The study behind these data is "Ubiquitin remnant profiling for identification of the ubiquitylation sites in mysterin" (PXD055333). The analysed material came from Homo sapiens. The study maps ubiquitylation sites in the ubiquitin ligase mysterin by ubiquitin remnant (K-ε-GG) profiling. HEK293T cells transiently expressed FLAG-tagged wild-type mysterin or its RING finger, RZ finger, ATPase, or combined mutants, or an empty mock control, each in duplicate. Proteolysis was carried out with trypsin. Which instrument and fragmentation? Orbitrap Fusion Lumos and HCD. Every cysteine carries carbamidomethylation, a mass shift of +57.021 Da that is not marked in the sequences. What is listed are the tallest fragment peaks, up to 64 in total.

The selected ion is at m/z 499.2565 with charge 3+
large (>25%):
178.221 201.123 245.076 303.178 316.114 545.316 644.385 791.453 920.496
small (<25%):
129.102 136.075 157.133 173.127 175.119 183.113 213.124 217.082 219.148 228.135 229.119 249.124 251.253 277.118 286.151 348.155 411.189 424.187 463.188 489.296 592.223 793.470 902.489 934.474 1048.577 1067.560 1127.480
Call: LDEAFEFVK(+114.04)QR
Confidence: confident
Next best: nothing close
Molecular formula: C67H102N18O21; Precursor mass error: +0.7 ppm; Protein's organism: Homo sapiens; Precursor neutral mass: 1494.748 Da; Order not shown by the fragments: L1-D2, E3-A4
Labelled peaks: 175.119 = y1+, 201.123 = a2+, 217.082 = int(DE-CO), 229.119 = b2+, 245.076 = int(DE), 249.124 = int(FE-CO), 277.118 = int(FE), 286.151 = y2-NH3+, 303.178 = y2+, 316.114 = int(DEA), 348.155 = int(EAF), 411.189 = b4-H2O+, 424.187 = int(FEF), 545.316 = y3+, 644.385 = y4+, 791.453 = y5+, 902.489 = y6-H2O+, 920.496 = y6+, 1067.560 = y7+